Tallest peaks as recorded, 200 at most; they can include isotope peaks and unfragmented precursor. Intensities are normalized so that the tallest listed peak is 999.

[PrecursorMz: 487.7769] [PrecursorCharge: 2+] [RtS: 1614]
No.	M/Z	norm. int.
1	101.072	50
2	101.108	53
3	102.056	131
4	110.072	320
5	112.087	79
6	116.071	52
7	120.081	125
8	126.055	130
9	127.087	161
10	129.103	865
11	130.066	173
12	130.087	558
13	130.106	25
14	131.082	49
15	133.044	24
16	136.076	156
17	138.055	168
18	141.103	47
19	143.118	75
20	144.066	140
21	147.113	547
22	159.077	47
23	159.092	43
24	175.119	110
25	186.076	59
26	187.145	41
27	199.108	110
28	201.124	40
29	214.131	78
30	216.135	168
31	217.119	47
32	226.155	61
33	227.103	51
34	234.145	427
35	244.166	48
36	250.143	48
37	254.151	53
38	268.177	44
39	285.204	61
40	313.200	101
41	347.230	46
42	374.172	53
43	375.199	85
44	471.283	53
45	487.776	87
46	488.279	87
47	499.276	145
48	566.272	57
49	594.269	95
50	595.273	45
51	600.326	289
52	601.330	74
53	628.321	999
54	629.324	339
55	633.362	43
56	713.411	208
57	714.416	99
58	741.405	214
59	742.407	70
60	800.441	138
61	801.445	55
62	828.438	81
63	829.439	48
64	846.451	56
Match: (+57.02)-RVWELSK (prob. 0.85)
Modifications: carbamidomethylation on the N-terminus
Chemical formula: C44H71N13O12
Theoretical neutral mass: 973.5345 Da
Precursor mass error: +4.9 ppm
Matched intensity: 69%
Backbone bonds with an ion: 6 of 6
Fragment matches:
ion	m/z
y1	147.113
y2	234.145
y3	347.230
b1	214.131
b2	313.200
b3	499.276
b4	628.321
b5	741.405
b6	828.438
y1-H2O	129.103
y1-NH3	130.087
y2-H2O	216.135
y2-NH3	217.119
a2	285.204
a3	471.283
a4	600.326
a5	713.411
a6	800.441
parent++	487.776
int(LS)	201.124
Imm-K	101.108
Imm-E	102.056
Imm-R-NH3	112.087
Imm-W	159.092
y1-H2O 13C	130.106
parent++ 13C	488.279
a4 13C	601.330
b4 13C	629.324
a5 13C	714.416
b5 13C	742.407
a6 13C	801.445
b6 13C	829.439

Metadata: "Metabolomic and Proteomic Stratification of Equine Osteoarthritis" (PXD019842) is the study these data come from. The sample under study is from Equus caballus. Experimental condition: material: synovial fluid; extract: native (no depletion). Protein digestion was performed with trypsin. MS used: Q Exactive.